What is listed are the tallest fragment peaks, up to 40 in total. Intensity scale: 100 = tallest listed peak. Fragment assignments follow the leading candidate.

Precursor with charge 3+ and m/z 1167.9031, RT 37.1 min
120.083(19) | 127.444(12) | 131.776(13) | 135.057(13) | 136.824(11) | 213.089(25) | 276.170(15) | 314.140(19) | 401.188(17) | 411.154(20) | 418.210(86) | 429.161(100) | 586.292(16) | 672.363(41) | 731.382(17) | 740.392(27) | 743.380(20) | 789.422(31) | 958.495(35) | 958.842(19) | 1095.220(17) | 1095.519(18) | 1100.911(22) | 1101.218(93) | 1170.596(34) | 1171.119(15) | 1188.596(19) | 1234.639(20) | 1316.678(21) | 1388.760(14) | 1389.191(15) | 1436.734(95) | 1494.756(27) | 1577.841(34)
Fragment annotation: y6 (672.363); y7 (743.380); y20 2+ (1170.596); y21 2+ (1234.639); y25 2+ (1436.734); internal-PDTD (429.161)
Assignment: SNPDTDPSGYQTLQMLDLAEKYYKAPGLEEK
Estimated confidence: possible
Competing matches: none found
Precursor neutral mass: 3500.687 Da

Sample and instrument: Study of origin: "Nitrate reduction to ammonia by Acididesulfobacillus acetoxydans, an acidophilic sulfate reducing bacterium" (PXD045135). The sample was taken from Acididesulfobacillus acetoxydans. The sample: strain: DSM 29876; material: cells; medium: anoxic basal medium with glycerol and yeast extract; time: mid-exponential phase; treatment: sulfate as electron acceptor (20 mM sulfate). The protease here was trypsin. Acquisition: HCD on Orbitrap Exploris 480.